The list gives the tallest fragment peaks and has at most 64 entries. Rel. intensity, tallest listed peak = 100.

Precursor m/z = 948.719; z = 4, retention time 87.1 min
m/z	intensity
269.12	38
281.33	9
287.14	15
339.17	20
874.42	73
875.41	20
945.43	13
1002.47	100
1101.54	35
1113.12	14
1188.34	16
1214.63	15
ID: GTQVGAYFGSAIALADLNNDGWQDLLVGAPYYFER
Estimated confidence: low
Not ruled out: n/a
Measured neutral mass: 3790.847 Da
Fragment matches:
m/z 269.12: b3-H2O
m/z 287.14: b3
m/z 874.42: y6
m/z 1002.47: y8
m/z 1101.54: y9
m/z 1214.63: y10

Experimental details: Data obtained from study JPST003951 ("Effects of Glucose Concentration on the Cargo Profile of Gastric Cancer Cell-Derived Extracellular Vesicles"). Organism: Mus musculus. Conditions of this sample: strain: GAN-KP gastric cancer cells; material: extracellular vesicles from conditioned medium. The peptides come from proteins digested with trypsin. The experiment used Q Exactive as its mass spectrometer.